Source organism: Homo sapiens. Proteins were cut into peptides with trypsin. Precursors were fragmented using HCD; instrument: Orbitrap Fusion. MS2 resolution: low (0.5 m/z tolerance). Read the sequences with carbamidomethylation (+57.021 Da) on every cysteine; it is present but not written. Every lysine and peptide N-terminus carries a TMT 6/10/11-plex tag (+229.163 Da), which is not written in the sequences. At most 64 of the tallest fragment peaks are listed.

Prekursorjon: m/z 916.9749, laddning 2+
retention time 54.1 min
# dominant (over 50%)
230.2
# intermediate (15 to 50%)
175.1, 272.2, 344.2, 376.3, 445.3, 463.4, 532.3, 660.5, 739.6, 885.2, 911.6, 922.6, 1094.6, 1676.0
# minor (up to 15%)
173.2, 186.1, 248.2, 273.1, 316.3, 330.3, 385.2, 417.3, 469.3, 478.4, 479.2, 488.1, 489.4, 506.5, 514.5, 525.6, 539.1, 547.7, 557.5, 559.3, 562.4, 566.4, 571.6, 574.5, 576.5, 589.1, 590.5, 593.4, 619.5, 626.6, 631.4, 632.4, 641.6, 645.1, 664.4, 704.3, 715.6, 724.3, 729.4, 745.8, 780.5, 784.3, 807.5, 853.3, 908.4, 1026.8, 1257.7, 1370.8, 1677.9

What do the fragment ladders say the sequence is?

The precursor ion (m/z 916.9749, charge 2+) has a neutral mass of 1831.935 Da.

Reading the y ions from the C-terminus, with water plus a proton (19.018) as the start:
y1 376.3: +357.3 = K(+229.16)
y2 463.4: +87.1 = S
y3 576.5: +113.1 = L/I
y4 739.6: +163.1 = Y
y6 911.6: +172.0 = a gap that may be A + T, or D + G (this step gives no order)
Intact peptide (MH+) less the final y ion: 921.3 = a stretch of undetermined residues

b-ion series, N-terminus onward, starting at 1.007 (a proton):
b1 344.2: +343.2 = N with the terminal +229.16
b2 445.3: +101.1 = T
b3 532.3: +87.0 = S
b4 660.5: +128.2 = Q
b5 807.5: +147.0 = F
b6 922.6: +115.1 = D
b8 1094.6: +172.0 = a gap that may be A + T, or D + G (this step gives no order)
b9 1257.7: +163.1 = Y
Final b -> MH+ less water: 557.2 = a stretch of undetermined residues

Putting the steps together: NTSQFD[172.0 Da]YLSK. This is not a full sequence. Leu and Ile weigh the same, so both are written L.

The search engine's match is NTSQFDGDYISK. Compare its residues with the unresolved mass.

- GD: calculated 172.048, observed 172.0
Peptide mass: 1831.936 Da (calculated).

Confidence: 99%
Ion assignments: y1 at 376.3; y2 at 463.4; b8 at 1094.6; y6 at 911.6; y4 at 739.6; b6 at 922.6; b1 at 344.2; b3 at 532.3; b4 at 660.5; b2 at 445.3; a4 at 632.4; a2 at 417.3; b9 at 1257.7; y3 at 576.5; b5 at 807.5; precursor-H2O++ at 908.4; y11++ at 745.8; a1 at 316.3; b10 or y10-H2O at 1370.8